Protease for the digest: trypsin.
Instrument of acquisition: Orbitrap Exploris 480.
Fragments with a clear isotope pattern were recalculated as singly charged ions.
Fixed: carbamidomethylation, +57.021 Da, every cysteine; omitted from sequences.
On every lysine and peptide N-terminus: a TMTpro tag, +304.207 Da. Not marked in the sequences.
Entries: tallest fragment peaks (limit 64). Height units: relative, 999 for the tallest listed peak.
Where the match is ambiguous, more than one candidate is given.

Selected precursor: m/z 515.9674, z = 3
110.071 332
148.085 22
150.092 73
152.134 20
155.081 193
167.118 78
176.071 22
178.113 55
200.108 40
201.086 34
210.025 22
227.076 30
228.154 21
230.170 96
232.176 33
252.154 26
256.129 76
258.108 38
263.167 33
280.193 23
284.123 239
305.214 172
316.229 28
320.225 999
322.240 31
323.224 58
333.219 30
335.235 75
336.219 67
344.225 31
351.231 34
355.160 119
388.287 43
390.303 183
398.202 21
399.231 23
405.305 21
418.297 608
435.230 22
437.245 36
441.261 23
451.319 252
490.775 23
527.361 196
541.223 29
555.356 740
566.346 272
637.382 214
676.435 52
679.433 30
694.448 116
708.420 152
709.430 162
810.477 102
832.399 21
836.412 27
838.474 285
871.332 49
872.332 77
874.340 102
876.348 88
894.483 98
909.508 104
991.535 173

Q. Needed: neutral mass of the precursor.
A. The value is 1544.880 Da, the product of (m/z − 1.00728) and 3.

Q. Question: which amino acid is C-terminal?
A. K, that is, lysine.

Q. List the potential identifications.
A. IHPGEAADK
Probability: 0.99

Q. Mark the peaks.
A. 110.071 = immonium H, 155.081 = int PG, 201.086 = int EA, 258.108 = int GEA, 284.123 = int PGE, 305.214 = cleaved tag, 355.160 = int PGEA, 390.303 = a1, 418.297 = b1, 451.319 = y1, 490.775 = b7(2+), 527.361 = a2, 541.223 = int PGEAAD, 555.356 = b2, 566.346 = y2, 637.382 = y3, 708.420 = y4, 709.430 = b4, 810.477 = a5, 838.474 = b5, 894.483 = y6, 909.508 = b6, 991.535 = y7

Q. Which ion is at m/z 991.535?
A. Peak at m/z 991.535, assigned y7: the last 7 residues (PGEAADK), charge 1+.

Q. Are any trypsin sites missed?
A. None were missed.